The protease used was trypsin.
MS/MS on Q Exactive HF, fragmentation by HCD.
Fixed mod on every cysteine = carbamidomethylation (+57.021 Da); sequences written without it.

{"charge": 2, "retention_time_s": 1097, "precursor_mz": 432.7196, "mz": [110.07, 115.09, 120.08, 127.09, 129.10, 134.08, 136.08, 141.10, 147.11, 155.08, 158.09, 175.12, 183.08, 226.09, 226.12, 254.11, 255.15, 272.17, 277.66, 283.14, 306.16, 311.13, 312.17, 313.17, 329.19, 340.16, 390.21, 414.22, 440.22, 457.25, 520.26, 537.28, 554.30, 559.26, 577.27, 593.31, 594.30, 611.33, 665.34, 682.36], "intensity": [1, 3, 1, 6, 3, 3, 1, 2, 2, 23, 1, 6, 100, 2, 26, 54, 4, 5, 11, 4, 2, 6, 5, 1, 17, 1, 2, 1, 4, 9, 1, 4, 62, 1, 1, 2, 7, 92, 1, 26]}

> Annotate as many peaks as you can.
155.08 a2 | 158.09 y1-NH3 | 175.12 y1 | 183.08 b2 | 226.12 a3 | 254.11 b3 | 255.15 y2-NH3 | 272.17 y2 | 277.66 y5++ | 283.14 a4 | 306.16 y6++ | 311.13 b4 | 312.17 y3-NH3 | 329.19 y3 | 340.16 internal-GPQG | 390.21 y8++ | 440.22 y4-NH3 | 457.25 y4 | 537.28 y5-NH3 | 554.30 y5 | 594.30 y6-NH3 | 611.33 y6 | 665.34 y7-NH3 | 682.36 y7

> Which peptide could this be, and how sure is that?
1. (+27.99)-GPAGPQGPR (confidence 90%)

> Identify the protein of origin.
Collagen alpha-1(I) chain (COL1A1, P02452), residues 1085 to 1093.

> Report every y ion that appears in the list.
y1, y2, y3, y4, y5, y6, y7 and y8.

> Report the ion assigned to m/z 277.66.
m/z 277.66 is due to y5++, that is, the last 5 residues (PQGPR), charge 2+.